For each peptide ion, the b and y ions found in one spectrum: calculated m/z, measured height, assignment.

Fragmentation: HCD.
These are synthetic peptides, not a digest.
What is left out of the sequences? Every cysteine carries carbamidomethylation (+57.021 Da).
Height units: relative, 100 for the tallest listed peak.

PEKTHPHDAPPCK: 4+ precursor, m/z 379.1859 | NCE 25
add_peak(572.286, 5) y5
add_peak(507.244, 92) b9++
add_peak(501.249, 78) y4
add_peak(471.725, 55) b8++
add_peak(461.216, 5) y8++
add_peak(414.212, 15) b7++
add_peak(404.196, 86) y3
add_peak(338.498, 32) b9+++
add_peak(314.819, 100) b8+++
add_peak(307.143, 15) y2
add_peak(251.128, 34) y4++
add_peak(227.103, 5) b2
add_peak(147.113, 4) y1

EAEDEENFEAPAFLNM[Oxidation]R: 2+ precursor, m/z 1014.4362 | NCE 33
add_peak(1583.716, 1) y13
add_peak(1454.673, 4) y12
add_peak(1325.631, 13) y11
add_peak(1211.588, 17) y10
add_peak(1093.396, 3) b9
add_peak(1064.519, 32) y9
add_peak(964.353, 6) b8
add_peak(935.477, 48) y8
add_peak(864.440, 100) y7
add_peak(817.285, 6) b7
add_peak(767.387, 4) y6
add_peak(703.242, 6) b6
add_peak(696.350, 14) y5
add_peak(574.199, 13) b5
add_peak(549.281, 16) y4
add_peak(445.157, 9) b4
add_peak(436.197, 17) y3
add_peak(330.130, 6) b3
add_peak(322.154, 4) y2
add_peak(201.087, 10) b2
add_peak(175.119, 4) y1

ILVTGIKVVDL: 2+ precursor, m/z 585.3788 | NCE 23
add_peak(1056.666, 6) y10
add_peak(1038.656, 11) b10
add_peak(943.582, 67) y9
add_peak(923.629, 23) b9
add_peak(844.514, 55) y8
add_peak(824.560, 8) b8
add_peak(743.466, 25) y7
add_peak(686.445, 6) y6
add_peak(597.397, 5) b6
add_peak(573.361, 8) y5
add_peak(528.837, 3) y10++
add_peak(519.832, 10) b10++
add_peak(484.313, 4) b5
add_peak(472.295, 11) y9++
add_peak(462.318, 1) b9++
add_peak(445.266, 1) y4
add_peak(427.292, 10) b4
add_peak(422.761, 1) y8++
add_peak(412.784, 1) b8++
add_peak(372.237, 1) y7++
add_peak(346.197, 3) y3
add_peak(326.244, 25) b3
add_peak(247.129, 34) y2
add_peak(227.175, 100) b2
add_peak(132.102, 10) y1

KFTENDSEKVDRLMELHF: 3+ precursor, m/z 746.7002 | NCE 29
add_peak(1055.499, 60) y17++
add_peak(981.965, 69) y16++
add_peak(968.478, 100) b16++
add_peak(931.441, 19) y15++
add_peak(911.936, 44) b15++
add_peak(866.920, 20) y14++
add_peak(752.385, 13) y12++
add_peak(735.331, 24) b6
add_peak(644.348, 11) y10++
add_peak(416.229, 13) y3
add_peak(303.145, 81) y2
add_peak(276.171, 14) b2
add_peak(166.086, 14) y1

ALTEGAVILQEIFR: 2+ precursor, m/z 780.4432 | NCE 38
add_peak(1375.758, 18) y12
add_peak(1274.710, 25) y11
add_peak(1145.668, 75) y10
add_peak(1088.646, 24) y9
add_peak(1017.609, 63) y8
add_peak(918.541, 100) y7
add_peak(805.457, 80) y6
add_peak(692.373, 39) y5
add_peak(642.346, 3) b7
add_peak(564.314, 23) y4
add_peak(543.277, 9) b6
add_peak(472.240, 8) b5
add_peak(435.271, 45) y3
add_peak(415.219, 2) b4
add_peak(322.187, 36) y2
add_peak(286.176, 28) b3
add_peak(185.128, 82) b2
add_peak(175.119, 74) y1

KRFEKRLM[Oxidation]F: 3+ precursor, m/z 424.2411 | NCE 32
add_peak(839.444, 5) y6
add_peak(710.402, 10) y5
add_peak(689.409, 7) b5
add_peak(582.307, 15) y4
add_peak(571.811, 18) y8++
add_peak(561.314, 45) b4
add_peak(553.319, 53) b8++
add_peak(479.801, 34) b7++
add_peak(423.259, 52) b6++
add_peak(355.705, 10) y5++
add_peak(345.208, 8) b5++
add_peak(313.122, 8) y2
add_peak(285.203, 9) b2
add_peak(281.161, 5) b4++
add_peak(216.640, 4) b3++
add_peak(166.086, 100) y1

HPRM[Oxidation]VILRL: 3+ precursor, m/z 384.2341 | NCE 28
add_peak(760.475, 1) y6
add_peak(637.324, 1) b5
add_peak(613.440, 3) y5
add_peak(514.371, 8) y4
add_peak(510.300, 1) b8++
add_peak(507.318, 100) y8++
add_peak(458.792, 2) y7++
add_peak(432.250, 1) b7++
add_peak(401.287, 12) y3
add_peak(391.220, 1) b3
add_peak(375.708, 2) b6++
add_peak(319.166, 2) b5++
add_peak(288.203, 3) y2
add_peak(269.631, 2) b4++
add_peak(257.689, 1) y4++
add_peak(235.119, 3) b2
add_peak(201.147, 1) y3++
add_peak(196.114, 3) b3++
add_peak(132.102, 2) y1

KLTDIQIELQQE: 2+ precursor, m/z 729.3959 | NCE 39
add_peak(1182.673, 2) b10
add_peak(1054.614, 13) b9
add_peak(941.530, 53) b8
add_peak(812.488, 49) b7
add_peak(699.404, 85) b6
add_peak(571.345, 72) b5
add_peak(517.262, 2) y4
add_peak(471.269, 4) b8++
add_peak(458.261, 55) b4
add_peak(406.747, 4) b7++
add_peak(404.178, 9) y3
add_peak(350.205, 23) b6++
add_peak(343.234, 40) b3
add_peak(276.119, 80) y2
add_peak(242.186, 32) b2
add_peak(148.060, 100) y1

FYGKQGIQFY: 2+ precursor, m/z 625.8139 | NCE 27
add_peak(1103.552, 14) y9
add_peak(1069.547, 10) b9
add_peak(940.489, 100) y8
add_peak(922.478, 62) b8
add_peak(883.467, 6) y7
add_peak(794.420, 28) b7
add_peak(755.372, 6) y6
add_peak(681.336, 6) b6
add_peak(627.314, 1) y5
add_peak(624.314, 9) b5
add_peak(570.292, 1) y4
add_peak(552.280, 12) y9++
add_peak(535.277, 11) b9++
add_peak(496.255, 5) b4
add_peak(461.743, 25) b8++
add_peak(457.208, 7) y3
add_peak(397.713, 2) b7++
add_peak(368.160, 5) b3
add_peak(329.150, 74) y2
add_peak(311.139, 29) b2
add_peak(182.081, 38) y1

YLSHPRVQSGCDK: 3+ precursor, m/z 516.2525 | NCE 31
add_peak(1046.505, 9) y9
add_peak(949.452, 1) y8
add_peak(793.351, 1) y7
add_peak(700.822, 3) b12++
add_peak(694.282, 1) y6
add_peak(692.344, 20) y12++
add_peak(643.309, 1) b11++
add_peak(635.802, 100) y11++
add_peak(592.285, 18) y10++
add_peak(566.224, 3) y5
add_peak(523.756, 60) y9++
add_peak(501.246, 3) b4
add_peak(491.267, 1) b8++
add_peak(479.192, 2) y4
add_peak(475.230, 1) y8++
add_peak(422.170, 1) y3
add_peak(377.703, 1) b6++
add_peak(364.187, 2) b3
add_peak(277.155, 11) b2
add_peak(262.140, 3) y2
add_peak(147.113, 5) y1

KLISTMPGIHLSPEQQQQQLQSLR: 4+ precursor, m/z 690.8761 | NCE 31
add_peak(1504.819, 2) b14
add_peak(1278.724, 12) b12
add_peak(1191.692, 6) b11
add_peak(1129.602, 3) b20++
add_peak(1128.612, 6) y9
add_peak(1078.608, 4) b10
add_peak(1073.060, 3) b19++
add_peak(1009.030, 5) b18++
add_peak(1000.553, 31) y8
add_peak(945.001, 13) b17++
add_peak(941.549, 8) b9
add_peak(880.972, 30) b16++
add_peak(872.495, 82) y7
add_peak(828.465, 2) b8
add_peak(816.943, 60) b15++
add_peak(785.403, 2) y13++
add_peak(753.404, 85) b20+++
add_peak(752.913, 100) b14++
add_peak(744.436, 90) y6
add_peak(715.709, 6) b19+++
add_peak(688.392, 8) b13++
add_peak(674.391, 31) b6
add_peak(673.023, 6) b18+++
add_peak(639.866, 87) b12++
add_peak(630.336, 7) b17+++
add_peak(616.378, 81) y5
add_peak(596.350, 14) b11++
add_peak(587.650, 6) b16+++
add_peak(564.810, 2) y9++
add_peak(544.964, 7) b15+++
add_peak(543.350, 16) b5
add_peak(539.807, 20) b10++
add_peak(503.294, 73) y4
add_peak(502.278, 3) b14+++
add_peak(500.780, 2) y8++
add_peak(442.302, 3) b4
add_peak(436.751, 3) y7++
add_peak(375.235, 56) y3
add_peak(372.722, 3) y6++
add_peak(355.270, 13) b3
add_peak(337.699, 2) b6++
add_peak(308.692, 4) y5++
add_peak(288.203, 11) y2
add_peak(242.186, 10) b2
add_peak(175.119, 23) y1

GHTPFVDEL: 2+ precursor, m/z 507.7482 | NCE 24
add_peak(883.394, 100) b8
add_peak(820.409, 1) y7
add_peak(754.352, 76) b7
add_peak(719.361, 3) y6
add_peak(639.325, 62) b6
add_peak(622.308, 14) y5
add_peak(540.257, 35) b5
add_peak(475.240, 5) y4
add_peak(442.201, 29) b8++
add_peak(377.680, 14) b7++
add_peak(376.171, 25) y3
add_peak(320.166, 6) b6++
add_peak(296.135, 29) b3
add_peak(261.145, 19) y2
add_peak(195.088, 5) b2
add_peak(132.102, 76) y1

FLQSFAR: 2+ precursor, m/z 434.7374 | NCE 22
add_peak(721.399, 10) y6
add_peak(608.315, 100) y5
add_peak(480.257, 41) y4
add_peak(476.250, 1) b4
add_peak(393.224, 6) y3
add_peak(389.218, 7) b3
add_peak(361.203, 9) y6++
add_peak(304.661, 10) y5++
add_peak(261.160, 33) b2
add_peak(246.156, 3) y2
add_peak(175.119, 3) y1

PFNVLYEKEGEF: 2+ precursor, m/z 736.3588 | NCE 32
add_peak(1374.658, 4) y11
add_peak(1306.631, 1) b11
add_peak(1227.589, 10) y10
add_peak(1177.589, 1) b10
add_peak(1120.567, 1) b9
add_peak(1113.546, 5) y9
add_peak(1014.478, 22) y8
add_peak(901.394, 28) y7
add_peak(863.430, 2) b7
add_peak(738.330, 20) y6
add_peak(734.387, 4) b6
add_peak(609.288, 33) y5
add_peak(571.324, 8) b5
add_peak(560.787, 1) b9++
add_peak(481.193, 2) y4
add_peak(458.240, 36) b4
add_peak(359.171, 100) b3
add_peak(352.150, 1) y3
add_peak(295.129, 1) y2
add_peak(245.128, 45) b2
add_peak(166.086, 11) y1